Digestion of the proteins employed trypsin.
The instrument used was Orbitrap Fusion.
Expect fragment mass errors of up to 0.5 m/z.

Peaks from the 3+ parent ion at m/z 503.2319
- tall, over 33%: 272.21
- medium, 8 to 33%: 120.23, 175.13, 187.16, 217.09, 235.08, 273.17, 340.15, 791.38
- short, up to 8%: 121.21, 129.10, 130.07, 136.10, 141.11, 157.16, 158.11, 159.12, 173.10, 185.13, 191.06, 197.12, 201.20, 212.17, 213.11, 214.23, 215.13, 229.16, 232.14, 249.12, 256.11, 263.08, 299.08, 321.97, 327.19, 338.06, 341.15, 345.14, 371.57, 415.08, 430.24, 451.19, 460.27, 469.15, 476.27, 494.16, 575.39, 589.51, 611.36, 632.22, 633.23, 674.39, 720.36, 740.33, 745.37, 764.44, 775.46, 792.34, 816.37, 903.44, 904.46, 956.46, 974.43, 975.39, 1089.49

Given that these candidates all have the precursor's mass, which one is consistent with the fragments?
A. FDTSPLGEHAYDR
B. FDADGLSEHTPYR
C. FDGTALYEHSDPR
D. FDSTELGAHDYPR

C
Tally of matched b and y ions: 3 for A, 3 for B, 7 for C and 5 for D.

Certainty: confident, 98%
What each peak is: 272.21 y2, 120.23 imm(F), 175.13 y1, 235.08 a2, 263.08 b2, 136.10 imm(Y), 903.44 y7, 740.33 y6, 157.16 y1-H2O, 904.46 y7 isotope, 611.36 y5